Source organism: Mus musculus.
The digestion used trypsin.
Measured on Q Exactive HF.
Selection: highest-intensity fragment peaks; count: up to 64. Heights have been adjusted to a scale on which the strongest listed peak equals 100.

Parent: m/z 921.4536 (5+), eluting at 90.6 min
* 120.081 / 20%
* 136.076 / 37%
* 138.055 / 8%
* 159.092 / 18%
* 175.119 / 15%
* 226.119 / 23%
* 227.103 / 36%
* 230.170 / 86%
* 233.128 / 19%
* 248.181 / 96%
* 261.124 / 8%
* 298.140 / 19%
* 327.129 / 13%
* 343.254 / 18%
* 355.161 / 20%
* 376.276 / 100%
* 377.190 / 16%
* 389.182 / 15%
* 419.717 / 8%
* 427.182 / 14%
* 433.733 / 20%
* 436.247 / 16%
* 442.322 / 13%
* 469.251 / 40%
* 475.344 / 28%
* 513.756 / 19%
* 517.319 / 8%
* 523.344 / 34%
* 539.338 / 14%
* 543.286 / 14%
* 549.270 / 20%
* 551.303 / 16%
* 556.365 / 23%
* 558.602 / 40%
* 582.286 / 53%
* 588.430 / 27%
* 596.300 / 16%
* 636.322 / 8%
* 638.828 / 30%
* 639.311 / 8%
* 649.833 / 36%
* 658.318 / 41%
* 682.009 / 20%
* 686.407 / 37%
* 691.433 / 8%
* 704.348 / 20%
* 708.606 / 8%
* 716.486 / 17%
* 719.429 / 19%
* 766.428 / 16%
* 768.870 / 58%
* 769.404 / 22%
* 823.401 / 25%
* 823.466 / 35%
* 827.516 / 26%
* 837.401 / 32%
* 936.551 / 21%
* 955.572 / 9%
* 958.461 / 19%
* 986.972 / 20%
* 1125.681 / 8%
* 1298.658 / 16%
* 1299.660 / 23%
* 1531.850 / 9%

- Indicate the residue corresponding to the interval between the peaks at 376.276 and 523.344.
  The residue mass of phenylalanine (F) is 147.068, which matches the gap of 147.068.

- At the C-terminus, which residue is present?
  Lysine, written K.

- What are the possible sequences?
  (+229.16)-STVHDQEHIMEHLEGVIDQPEAEMSPQELQLHYFK(+229.16)
How sure: high, 90%
Not ruled out: none

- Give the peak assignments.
  376.276 [y1]; 230.170 [intact tag]; 768.870 [b11^2]; 582.286 [b8^2]; 658.318 [b15^3]; 558.602 [b12^3]; 136.076 [imm. Y]; 686.407 [y3]; 227.103 [internal PE]; 823.466 [y4]; 523.344 [y2]; 837.401 [b12^2]; 638.828 [b9^2]; 226.119 [internal QP]; 769.404 [b5]; 936.551 [y5]; 120.081 [imm. F]; 355.161 [internal QPE]; 704.348 [b10^2]; 986.972 [b15^2]; 513.756 [b7^2]; 298.140 [internal PEA]; 958.461 [b14^2]; 766.428 [y10^2]; 436.247 [y8^3]; 596.300 [b13^3]; 427.182 [internal PEAE]; 1531.850 [y10]; 517.319 [b3]; 639.311 [b14^3]